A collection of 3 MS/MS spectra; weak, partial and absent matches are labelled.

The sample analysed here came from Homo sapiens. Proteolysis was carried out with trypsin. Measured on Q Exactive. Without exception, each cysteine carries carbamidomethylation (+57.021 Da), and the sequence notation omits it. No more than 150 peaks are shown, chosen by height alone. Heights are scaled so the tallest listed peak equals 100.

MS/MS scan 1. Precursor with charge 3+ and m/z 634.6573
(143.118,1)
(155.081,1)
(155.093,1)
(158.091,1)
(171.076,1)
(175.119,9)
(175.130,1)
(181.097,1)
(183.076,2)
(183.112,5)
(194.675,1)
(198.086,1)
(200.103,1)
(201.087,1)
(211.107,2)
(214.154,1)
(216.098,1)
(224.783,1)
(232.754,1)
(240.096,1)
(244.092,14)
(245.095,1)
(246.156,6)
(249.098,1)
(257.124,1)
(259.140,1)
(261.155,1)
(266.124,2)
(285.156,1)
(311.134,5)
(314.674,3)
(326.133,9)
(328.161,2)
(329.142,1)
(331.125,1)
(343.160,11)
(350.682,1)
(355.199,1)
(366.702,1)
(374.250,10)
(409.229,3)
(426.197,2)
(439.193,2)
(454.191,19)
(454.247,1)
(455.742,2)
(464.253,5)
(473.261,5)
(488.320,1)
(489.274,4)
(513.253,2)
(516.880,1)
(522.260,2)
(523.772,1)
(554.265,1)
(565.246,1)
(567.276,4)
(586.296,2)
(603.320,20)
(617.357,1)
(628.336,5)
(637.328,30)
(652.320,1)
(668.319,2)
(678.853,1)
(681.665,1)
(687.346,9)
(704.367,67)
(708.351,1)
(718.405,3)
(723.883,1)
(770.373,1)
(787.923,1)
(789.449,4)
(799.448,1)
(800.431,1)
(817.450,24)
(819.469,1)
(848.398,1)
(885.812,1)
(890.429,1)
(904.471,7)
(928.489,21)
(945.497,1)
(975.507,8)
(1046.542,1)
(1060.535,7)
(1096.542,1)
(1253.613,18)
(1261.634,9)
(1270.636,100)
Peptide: EAQQALGSAAADATEAK(me2)NK 0.35
Neutral mass: 1900.950 Da
Peak identities: 261.155 y2; 488.320 y4; 617.357 y5; 718.405 y6; 789.449 y7; 904.471 y8; 975.507 y9; 1046.542 y10; 523.772 y10^2+; 1261.634 y13; 201.087 b2; 329.142 b3; 678.853 y14-H2O^2+; 183.076 b2-H2O; 311.134 b3-H2O; 439.193 b4-H2O

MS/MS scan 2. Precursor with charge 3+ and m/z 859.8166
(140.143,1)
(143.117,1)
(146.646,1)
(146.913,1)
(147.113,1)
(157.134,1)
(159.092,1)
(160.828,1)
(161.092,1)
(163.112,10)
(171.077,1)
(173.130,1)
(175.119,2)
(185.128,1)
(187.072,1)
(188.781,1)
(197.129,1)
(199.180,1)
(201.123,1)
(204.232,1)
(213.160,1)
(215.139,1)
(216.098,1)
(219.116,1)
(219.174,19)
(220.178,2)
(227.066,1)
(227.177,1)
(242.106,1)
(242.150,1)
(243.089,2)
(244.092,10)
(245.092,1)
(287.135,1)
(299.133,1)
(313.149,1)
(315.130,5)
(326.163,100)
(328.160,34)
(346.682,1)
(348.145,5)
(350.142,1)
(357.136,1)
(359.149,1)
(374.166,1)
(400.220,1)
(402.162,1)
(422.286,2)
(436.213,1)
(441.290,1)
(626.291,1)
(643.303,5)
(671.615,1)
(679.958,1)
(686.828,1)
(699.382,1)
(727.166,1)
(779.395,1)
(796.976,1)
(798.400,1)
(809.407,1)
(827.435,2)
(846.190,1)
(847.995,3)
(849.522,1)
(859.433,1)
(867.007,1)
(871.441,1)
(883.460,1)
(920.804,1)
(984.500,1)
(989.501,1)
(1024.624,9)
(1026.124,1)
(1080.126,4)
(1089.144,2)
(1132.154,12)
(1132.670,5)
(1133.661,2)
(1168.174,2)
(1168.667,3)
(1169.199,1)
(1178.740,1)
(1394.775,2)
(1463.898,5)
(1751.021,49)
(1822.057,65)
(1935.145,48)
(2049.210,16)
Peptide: DQASQLLAGTEATLGHAK(me2)TLLAAIR 0.35
Neutral mass: 2576.428 Da
Peak identities: 175.119 y1; 1178.740 y11; 1463.898 y14; 796.976 y15^2+; 1751.021 y17; 1822.057 y18; 1935.145 y19; 1024.624 y20^2+; 1132.154 y22^2+; 244.092 b2; 315.130 b3; 402.162 b4; 643.303 b6; 827.435 b8; 867.007 y17-H2O^2+; 1080.126 y21-NH3^2+; 227.066 b2-NH3; 809.407 b8-H2O; 216.098 a2; 287.135 a3; 374.166 a4; 157.134 int(LA-CO); 185.128 int(LA); 197.129 int(TL-H2O); 199.180 int(LL-CO); 215.139 int(TL); 227.177 int(LL); 242.150 int(QL); 400.220 int(ASQL)

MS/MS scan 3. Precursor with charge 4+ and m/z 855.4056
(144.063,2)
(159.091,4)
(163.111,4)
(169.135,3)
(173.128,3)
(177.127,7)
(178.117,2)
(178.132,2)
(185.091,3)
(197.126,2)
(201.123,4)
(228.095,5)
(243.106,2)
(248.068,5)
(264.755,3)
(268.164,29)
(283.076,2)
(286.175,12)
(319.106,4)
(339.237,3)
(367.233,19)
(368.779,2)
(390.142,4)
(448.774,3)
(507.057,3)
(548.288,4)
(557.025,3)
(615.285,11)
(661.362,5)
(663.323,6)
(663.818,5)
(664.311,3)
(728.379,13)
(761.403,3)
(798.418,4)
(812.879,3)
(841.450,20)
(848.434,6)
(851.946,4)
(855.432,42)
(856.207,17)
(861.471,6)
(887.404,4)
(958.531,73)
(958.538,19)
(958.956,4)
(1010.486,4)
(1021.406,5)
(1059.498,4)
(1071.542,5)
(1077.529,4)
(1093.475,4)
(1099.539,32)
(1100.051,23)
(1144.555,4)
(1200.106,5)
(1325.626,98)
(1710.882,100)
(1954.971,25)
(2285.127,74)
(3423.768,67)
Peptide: SCAAAGTECLISGWGNTK(me2)SSGSSYPSLLQCLK 0.35
Neutral mass: 3417.593 Da
Peak identities: 548.288 y4; 661.362 y5; 861.471 y7; 958.538 y8; 1954.971 y18; 1099.539 y20^2+; 2285.127 y21; 1010.486 y28^3+; 248.068 b2; 319.106 b3; 390.142 b4; 1021.406 b10; 159.091 Imm-W